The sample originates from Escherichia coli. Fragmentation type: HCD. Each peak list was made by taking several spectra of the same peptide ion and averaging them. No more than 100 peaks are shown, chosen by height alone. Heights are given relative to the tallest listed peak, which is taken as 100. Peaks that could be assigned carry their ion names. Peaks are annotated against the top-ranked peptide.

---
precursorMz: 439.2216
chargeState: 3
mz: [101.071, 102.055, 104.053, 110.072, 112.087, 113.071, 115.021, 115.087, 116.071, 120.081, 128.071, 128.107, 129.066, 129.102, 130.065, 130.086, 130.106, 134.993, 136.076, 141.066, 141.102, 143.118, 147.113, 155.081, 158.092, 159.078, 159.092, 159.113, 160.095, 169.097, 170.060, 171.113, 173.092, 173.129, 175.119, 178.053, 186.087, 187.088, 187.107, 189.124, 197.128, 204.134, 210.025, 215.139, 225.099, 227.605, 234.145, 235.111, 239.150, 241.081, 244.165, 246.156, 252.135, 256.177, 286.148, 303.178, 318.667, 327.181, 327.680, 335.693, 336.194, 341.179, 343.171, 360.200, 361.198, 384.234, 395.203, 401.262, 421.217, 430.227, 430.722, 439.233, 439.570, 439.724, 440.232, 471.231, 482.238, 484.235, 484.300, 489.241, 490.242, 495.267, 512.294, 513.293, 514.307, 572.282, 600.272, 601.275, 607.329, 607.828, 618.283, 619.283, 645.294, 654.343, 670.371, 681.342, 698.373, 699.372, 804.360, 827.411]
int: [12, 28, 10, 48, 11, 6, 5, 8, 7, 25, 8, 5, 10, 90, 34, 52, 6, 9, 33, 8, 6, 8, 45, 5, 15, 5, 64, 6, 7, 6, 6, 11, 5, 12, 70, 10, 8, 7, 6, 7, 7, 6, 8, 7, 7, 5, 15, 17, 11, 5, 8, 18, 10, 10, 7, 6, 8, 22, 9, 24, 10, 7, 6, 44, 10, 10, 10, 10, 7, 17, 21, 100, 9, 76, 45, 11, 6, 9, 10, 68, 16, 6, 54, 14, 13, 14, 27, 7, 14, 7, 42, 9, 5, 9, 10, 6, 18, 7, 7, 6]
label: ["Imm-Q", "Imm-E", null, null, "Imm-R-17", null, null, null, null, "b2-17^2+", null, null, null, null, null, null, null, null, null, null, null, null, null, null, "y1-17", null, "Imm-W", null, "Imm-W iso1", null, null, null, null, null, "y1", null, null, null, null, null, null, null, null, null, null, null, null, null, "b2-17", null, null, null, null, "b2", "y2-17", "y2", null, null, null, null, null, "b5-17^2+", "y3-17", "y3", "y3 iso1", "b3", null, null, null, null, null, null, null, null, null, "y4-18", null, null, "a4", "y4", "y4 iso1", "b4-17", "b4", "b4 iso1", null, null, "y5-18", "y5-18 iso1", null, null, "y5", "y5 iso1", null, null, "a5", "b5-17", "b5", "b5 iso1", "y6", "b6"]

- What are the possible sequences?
  VRQQWEEGQR
Estimated confidence: 0.99

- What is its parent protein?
  Putative dehydratase subunit YjiM (yjiM, P39384), residues 226 to 235.

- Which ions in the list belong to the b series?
  b2, b3, b4, b5 and b6.

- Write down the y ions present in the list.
  y1, y2, y3, y4, y5 and y6.

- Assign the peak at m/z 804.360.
  m/z 804.360 represents y6, namely the last 6 residues (WEEGQR), charge 1+.